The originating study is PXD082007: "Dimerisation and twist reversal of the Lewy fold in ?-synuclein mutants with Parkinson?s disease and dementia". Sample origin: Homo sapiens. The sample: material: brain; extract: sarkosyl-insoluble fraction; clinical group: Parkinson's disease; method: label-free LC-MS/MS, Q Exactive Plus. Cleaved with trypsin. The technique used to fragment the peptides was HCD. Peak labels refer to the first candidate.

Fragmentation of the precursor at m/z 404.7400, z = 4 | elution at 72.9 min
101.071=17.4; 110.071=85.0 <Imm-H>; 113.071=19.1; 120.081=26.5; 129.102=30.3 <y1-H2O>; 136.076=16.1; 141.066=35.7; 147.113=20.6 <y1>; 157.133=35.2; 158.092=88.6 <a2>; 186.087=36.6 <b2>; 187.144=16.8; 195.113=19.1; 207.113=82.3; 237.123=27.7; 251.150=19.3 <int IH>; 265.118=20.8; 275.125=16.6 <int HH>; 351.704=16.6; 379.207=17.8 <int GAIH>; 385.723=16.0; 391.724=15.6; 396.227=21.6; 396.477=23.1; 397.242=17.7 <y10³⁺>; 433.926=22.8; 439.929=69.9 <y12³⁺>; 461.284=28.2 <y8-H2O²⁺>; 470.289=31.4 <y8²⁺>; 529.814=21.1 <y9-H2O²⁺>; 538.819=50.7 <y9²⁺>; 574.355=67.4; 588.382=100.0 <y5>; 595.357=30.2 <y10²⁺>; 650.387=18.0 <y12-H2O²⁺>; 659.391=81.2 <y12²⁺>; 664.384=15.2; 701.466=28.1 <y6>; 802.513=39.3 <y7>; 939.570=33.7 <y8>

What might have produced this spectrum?
NALGAIHHTISVRVK - 99%

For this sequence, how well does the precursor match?
Calculated m/z: 404.7402; error: -0.6 ppm.